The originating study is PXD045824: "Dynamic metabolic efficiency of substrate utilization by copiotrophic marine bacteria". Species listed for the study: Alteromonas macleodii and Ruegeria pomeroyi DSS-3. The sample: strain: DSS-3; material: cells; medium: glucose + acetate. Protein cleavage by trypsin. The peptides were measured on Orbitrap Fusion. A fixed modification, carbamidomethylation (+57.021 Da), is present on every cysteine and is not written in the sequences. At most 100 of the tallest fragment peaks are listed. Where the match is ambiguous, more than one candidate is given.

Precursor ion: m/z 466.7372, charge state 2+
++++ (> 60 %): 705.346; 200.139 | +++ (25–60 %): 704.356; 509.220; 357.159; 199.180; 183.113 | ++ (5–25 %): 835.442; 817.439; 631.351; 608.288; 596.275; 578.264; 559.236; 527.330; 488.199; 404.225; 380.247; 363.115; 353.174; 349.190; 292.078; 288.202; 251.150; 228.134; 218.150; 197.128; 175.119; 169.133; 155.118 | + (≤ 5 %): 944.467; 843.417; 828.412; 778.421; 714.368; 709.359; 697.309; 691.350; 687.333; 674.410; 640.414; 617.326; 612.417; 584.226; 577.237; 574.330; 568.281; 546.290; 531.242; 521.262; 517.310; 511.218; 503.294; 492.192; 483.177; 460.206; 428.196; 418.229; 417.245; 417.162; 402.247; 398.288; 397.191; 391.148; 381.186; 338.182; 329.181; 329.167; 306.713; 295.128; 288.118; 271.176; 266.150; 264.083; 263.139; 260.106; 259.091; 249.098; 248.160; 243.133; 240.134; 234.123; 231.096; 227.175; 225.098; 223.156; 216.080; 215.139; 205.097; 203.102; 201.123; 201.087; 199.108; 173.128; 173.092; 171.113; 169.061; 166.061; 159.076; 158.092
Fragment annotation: 218.15 is y2, 349.19 is y3, 509.22 is y4, 608.29 is y5, 705.35 is y6, 353.17 is y6++, 228.13 is b2, 201.12 is y2-NH3, 492.19 is y4-NH3, 697.31 is b6-H2O, 200.14 is a2, 357.16 is internal PVC, 363.12 is internal CMA, 391.15 is internal VCM, 488.20 is internal PVCM, 559.24 is internal PVCMA
Candidate: NLPVCMAK
Estimated confidence: 0.99
Other possibilities: none in contention
Elemental formula: C39H69N11O11S2 | Theoretical neutral mass: 931.4619 Da | Mass error: -2.2 ppm | Intensity explained: 43% | Bonds covered: 5 of 7 | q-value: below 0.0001 | Protein: Formate--tetrahydrofolate ligase (fhs1, Q5LNV0) | Location: 483-490 | Protein's organism: Ruegeria pomeroyi | Neutral mass: 931.460 Da